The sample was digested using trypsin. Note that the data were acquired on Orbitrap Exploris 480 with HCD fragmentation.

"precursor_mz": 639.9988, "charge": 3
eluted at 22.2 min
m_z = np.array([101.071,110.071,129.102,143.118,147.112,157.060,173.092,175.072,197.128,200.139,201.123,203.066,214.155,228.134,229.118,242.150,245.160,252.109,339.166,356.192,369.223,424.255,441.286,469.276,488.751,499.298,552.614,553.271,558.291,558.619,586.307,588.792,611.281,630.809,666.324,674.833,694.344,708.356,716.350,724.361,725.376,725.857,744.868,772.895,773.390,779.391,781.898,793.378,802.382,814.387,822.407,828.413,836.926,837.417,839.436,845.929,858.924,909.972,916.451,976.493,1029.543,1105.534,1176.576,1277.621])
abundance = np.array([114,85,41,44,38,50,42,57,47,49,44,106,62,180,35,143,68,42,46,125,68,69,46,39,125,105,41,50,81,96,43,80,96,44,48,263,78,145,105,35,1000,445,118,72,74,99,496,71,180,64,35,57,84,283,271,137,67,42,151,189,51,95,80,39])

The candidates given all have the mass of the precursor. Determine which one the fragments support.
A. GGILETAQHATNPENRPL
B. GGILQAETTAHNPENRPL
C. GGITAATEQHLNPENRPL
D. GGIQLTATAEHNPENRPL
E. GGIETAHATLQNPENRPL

The peptide is GGIQLTATAEHNPENRPL (D).

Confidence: firm
Ions assigned: 499.30 (y4+), 839.44 (y7+ +NPE), 976.49 (y8+ +H), 488.75 (y8++), 1105.53 (y9+ +E), 553.27 (y9++), 1176.58 (y10+ +A), 588.79 (y10++), 1277.62 (y11+ +T), 674.83 (y12++ +A), 781.90 (y14++ +LT), 845.93 (y15++ +Q), 228.13 (b3+ +GGI), 356.19 (b4+ +Q), 469.28 (b5+ +L), 822.41 (y7-NH3+), 666.32 (y12-NH3++), 716.35 (y13-H2O++), 772.90 (y14-H2O++), 773.39 (y14-NH3++), 836.93 (y15-H2O++), 837.42 (y15-NH3++), 339.17 (b4-NH3+), 725.38 (b8-NH3+), 200.14 (a3+), 173.09 (internal TA), 214.16 (internal IQ-CO), 242.15 (internal IQ), 252.11 (internal HN), 101.07 (imm(Q)), 110.07 (imm(H))